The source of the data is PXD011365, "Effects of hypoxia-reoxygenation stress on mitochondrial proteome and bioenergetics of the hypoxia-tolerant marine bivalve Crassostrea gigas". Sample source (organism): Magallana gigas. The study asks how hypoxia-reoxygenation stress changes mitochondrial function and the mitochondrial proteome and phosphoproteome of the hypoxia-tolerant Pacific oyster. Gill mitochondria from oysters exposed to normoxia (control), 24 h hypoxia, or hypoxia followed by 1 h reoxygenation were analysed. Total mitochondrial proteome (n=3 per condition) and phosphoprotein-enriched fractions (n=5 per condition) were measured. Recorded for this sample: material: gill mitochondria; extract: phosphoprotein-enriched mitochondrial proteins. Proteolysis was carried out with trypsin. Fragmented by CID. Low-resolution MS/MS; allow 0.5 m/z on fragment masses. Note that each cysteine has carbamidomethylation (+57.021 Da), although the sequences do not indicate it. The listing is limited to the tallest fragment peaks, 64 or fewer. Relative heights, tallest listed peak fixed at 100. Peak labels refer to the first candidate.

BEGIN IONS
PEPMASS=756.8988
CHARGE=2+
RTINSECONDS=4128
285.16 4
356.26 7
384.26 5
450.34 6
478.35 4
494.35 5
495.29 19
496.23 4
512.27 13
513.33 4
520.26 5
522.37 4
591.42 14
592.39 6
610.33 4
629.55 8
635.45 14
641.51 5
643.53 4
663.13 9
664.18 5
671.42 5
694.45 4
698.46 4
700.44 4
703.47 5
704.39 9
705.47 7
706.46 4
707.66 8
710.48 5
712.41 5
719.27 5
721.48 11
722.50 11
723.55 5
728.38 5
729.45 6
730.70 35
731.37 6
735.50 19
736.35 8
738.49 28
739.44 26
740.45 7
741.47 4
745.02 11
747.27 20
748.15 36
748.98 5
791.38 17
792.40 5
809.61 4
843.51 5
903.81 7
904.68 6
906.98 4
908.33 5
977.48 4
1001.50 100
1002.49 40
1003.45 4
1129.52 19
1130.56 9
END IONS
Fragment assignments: y4 = 520.26, y6 = 704.39, y7 = 791.38, y9 = 1001.50, y10 = 1129.52, y13^2+ = 700.44, b3 = 285.16, b4 = 384.26, b5 = 512.27, b5-H2O = 494.35, b5-NH3 = 495.29, a4 = 356.26, a7 = 694.45, b6-H2O or y5 = 591.42, parent-H2O^2+ = 748.15, b5-NH3 iso1 = 496.23, b5 iso1 = 513.33, y9 iso1 = 1002.49, y10 iso1 = 1130.56
Rank 1: IGNVQPISLANGCR(+14.02) 85%; else none of these 15%
Mods: methylation on R14
Elemental formula: C63H109N21O20S
Calculated monoisotopic mass: 1511.7878 Da
Mass error: -3.2 ppm
Matched intensity: 46%
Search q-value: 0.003
Observed mass: 1511.783 Da
Residues the ladder does not order: G2-N3, P6-I7, L9-A10, N11-R14